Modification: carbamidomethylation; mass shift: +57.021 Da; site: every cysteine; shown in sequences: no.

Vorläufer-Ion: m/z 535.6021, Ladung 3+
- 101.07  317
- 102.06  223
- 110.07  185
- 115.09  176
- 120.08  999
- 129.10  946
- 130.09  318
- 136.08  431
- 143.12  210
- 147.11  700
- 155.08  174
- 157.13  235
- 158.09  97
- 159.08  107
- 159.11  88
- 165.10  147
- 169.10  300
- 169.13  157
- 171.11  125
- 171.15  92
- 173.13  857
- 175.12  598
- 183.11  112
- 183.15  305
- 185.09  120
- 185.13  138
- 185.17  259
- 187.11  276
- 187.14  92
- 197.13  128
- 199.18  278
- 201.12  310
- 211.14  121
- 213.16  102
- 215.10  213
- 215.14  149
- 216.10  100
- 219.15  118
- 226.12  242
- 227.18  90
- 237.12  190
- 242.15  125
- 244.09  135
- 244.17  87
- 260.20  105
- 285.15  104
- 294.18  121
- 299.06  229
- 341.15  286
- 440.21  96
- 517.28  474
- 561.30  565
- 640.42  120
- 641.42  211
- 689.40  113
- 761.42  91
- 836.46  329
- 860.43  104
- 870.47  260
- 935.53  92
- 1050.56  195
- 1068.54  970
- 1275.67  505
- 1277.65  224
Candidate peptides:
#1 VDDPQDVFKPTTSR 99%
Molecular formula: C69H109N19O25 | Theoretical neutral mass: 1603.7842 Da | Mass error: +0.2 ppm | Backbone bonds with an ion: 8 of 13 | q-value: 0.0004 | Protein: SUN domain-containing protein 1 (SUN1, O94901) | Position in protein: 332-345 | Taxon: Homo sapiens | Precursor neutral mass: 1603.784 Da | Order not fixed by the main ion series: V1-D2, P4-Q5, P10-S13
Peak identities:
- 101.07  317 (Imm-Q)
- 102.06  223 (?)
- 110.07  185 (?)
- 115.09  176 (?)
- 120.08  999 (Imm-F)
- 129.10  946 (?)
- 130.09  318 (?)
- 136.08  431 (?)
- 143.12  210 (?)
- 147.11  700 (?)
- 155.08  174 (?)
- 157.13  235 (?)
- 158.09  97 (y1-NH3)
- 159.08  107 (?)
- 159.11  88 (?)
- 165.10  147 (?)
- 169.10  300 (?)
- 169.13  157 (?)
- 171.11  125 (?)
- 171.15  92 (?)
- 173.13  857 (?)
- 175.12  598 (y1)
- 183.11  112 (?)
- 183.15  305 (?)
- 185.09  120 (?)
- 185.13  138 (?)
- 185.17  259 (?)
- 187.11  276 (a2)
- 187.14  92 (?)
- 197.13  128 (?)
- 199.18  278 (?)
- 201.12  310 (?)
- 211.14  121 (?)
- 213.16  102 (?)
- 215.10  213 (b2)
- 215.14  149 (?)
- 216.10  100 (?)
- 219.15  118 (?)
- 226.12  242 (?)
- 227.18  90 (?)
- 237.12  190 (?)
- 242.15  125 (?)
- 244.09  135 (?)
- 244.17  87 (?)
- 260.20  105 (?)
- 285.15  104 (?)
- 294.18  121 (?)
- 299.06  229 (?)
- 341.15  286 (int(DPQ))
- 440.21  96 (int(PQDV))
- 517.28  474 (?)
- 561.30  565 (y5)
- 640.42  120 (?)
- 641.42  211 (?)
- 689.40  113 (y6)
- 761.42  91 (?)
- 836.46  329 (y7)
- 860.43  104 (?)
- 870.47  260 (?)
- 935.53  92 (y8)
- 1050.56  195 (y9)
- 1068.54  970 (?)
- 1275.67  505 (y11)
- 1277.65  224 (?)

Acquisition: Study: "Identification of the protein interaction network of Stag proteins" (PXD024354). Derived from Homo sapiens. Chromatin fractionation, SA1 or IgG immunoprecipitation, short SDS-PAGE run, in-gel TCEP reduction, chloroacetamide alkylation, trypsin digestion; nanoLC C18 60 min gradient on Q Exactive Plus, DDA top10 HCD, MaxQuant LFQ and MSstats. Sample conditions: strain: HCT116 RAD21-mAID-mClover OsTIR1; material: chromatin-bound protein immunoprecipitate. Protease used: trypsin. Where isotope peaks gave a fragment's charge, it was converted to its singly charged m/z.